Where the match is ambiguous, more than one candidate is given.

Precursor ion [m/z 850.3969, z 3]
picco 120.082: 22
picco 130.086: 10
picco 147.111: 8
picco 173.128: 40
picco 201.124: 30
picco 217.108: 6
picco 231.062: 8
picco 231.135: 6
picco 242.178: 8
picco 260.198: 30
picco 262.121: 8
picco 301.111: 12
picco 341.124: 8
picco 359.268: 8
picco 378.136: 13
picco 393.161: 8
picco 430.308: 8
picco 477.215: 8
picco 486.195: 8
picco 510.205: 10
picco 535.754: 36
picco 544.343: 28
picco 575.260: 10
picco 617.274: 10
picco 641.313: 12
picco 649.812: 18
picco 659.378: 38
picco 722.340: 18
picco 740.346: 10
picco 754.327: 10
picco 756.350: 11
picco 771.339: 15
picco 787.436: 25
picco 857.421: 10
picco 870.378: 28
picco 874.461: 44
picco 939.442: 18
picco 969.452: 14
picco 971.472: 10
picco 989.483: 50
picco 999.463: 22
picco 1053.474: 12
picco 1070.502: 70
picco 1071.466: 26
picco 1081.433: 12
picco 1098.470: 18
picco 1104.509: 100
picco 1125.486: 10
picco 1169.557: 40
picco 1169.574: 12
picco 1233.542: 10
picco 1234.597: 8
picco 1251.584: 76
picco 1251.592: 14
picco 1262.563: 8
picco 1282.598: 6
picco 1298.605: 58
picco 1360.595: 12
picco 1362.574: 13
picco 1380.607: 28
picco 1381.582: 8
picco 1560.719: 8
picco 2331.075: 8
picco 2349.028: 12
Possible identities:
1. SIVNNGHSFNVEFDDSQDNAVLK (99%)
Molecular formula: C109H165N31O40 | Calculated mass: 2548.1830 Da | Precursor error: -5.5 ppm | Bonds covered: 16 of 22 | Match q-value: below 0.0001 | Neutral mass: 2548.169 Da | Residues the ladder does not order: S1-I2, N4-H7, S8-N10
Assigned peaks: [(120.082, "imm. F"), (130.086, "y1-NH3"), (147.111, "y1"), (173.128, "a2"), (201.124, "b2"), (231.062, "int. DD"), (260.198, "y2"), (262.121, "int. FN"), (301.111, "int. DNA"), (359.268, "y3"), (430.308, "y4"), (535.754, "b10++"), (544.343, "y5"), (617.274, "y11-H2O++"), (641.313, "b12-NH3++"), (649.812, "b12++"), (659.378, "y6"), (722.340, "b7"), (740.346, "y13++"), (787.436, "y7"), (857.421, "y8-NH3"), (874.461, "y8"), (939.442, "b9-NH3"), (971.472, "y9-H2O"), (989.483, "y9"), (1053.474, "b10-NH3"), (1070.502, "b10"), (1104.509, "y10"), (1125.486, "y20++"), (1169.574, "b11"), (1233.542, "y11-H2O"), (1234.597, "y11-NH3"), (1251.584, "y11"), (1298.605, "b12"), (1362.574, "y12-H2O"), (1380.607, "y12"), (1560.719, "b14"), (2331.075, "y21-H2O"), (2349.028, "y21")]

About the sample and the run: Protease: trypsin.